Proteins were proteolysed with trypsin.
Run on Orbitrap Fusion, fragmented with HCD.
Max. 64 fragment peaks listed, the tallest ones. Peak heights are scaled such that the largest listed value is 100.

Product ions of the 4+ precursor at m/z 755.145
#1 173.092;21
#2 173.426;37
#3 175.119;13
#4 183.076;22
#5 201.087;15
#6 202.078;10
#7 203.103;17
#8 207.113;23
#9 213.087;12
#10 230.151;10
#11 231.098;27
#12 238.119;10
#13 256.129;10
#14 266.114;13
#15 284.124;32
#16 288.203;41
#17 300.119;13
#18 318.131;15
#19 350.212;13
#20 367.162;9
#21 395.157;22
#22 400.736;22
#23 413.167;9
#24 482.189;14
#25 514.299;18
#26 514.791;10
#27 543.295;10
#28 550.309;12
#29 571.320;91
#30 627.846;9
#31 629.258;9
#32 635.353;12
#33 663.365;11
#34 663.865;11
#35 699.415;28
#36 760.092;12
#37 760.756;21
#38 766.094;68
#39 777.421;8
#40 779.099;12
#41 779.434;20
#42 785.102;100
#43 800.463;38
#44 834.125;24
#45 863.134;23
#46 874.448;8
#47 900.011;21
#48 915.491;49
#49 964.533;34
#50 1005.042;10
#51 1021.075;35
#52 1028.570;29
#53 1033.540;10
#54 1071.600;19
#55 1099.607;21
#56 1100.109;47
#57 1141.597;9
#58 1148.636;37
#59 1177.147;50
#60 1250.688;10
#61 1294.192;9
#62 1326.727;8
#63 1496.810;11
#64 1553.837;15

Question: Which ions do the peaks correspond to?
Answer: a2 at 173.092, y1 at 175.119, b2-18 at 183.076, b2 at 201.087, int. TE-28 at 203.103, int. TE-18 at 213.087, int. TK at 230.151, int. TE at 231.098, int. PGT-18 at 238.119, int. PGT at 256.129, b3-18 at 284.124, y2 at 288.203, int. TES-18 at 300.119, int. TES at 318.131, y6(2+) at 350.212, y7(2+) at 400.736, b4-18 at 413.167, y4 at 514.299, y9(2+) at 514.791, y10(2+) at 550.309, y5 at 571.320, y6 at 699.415, y21(3+) at 766.094, y22(3+) at 785.102, y7 at 800.463, y23(3+) at 834.125, y24(3+) at 863.134, y16(2+) at 900.011, y8 at 915.491, y17(2+) at 964.533, y18(2+) at 1021.075, y9 at 1028.570, y19(2+) at 1071.600, y10 at 1099.607, y20(2+) at 1100.109, y21(2+) at 1148.636, y22(2+) at 1177.147, y23(2+) at 1250.688, y24(2+) at 1294.192

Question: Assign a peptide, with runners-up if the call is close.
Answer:
* EATESFGPGTIEYRPVAIALDTKGPEIR - very high, 99%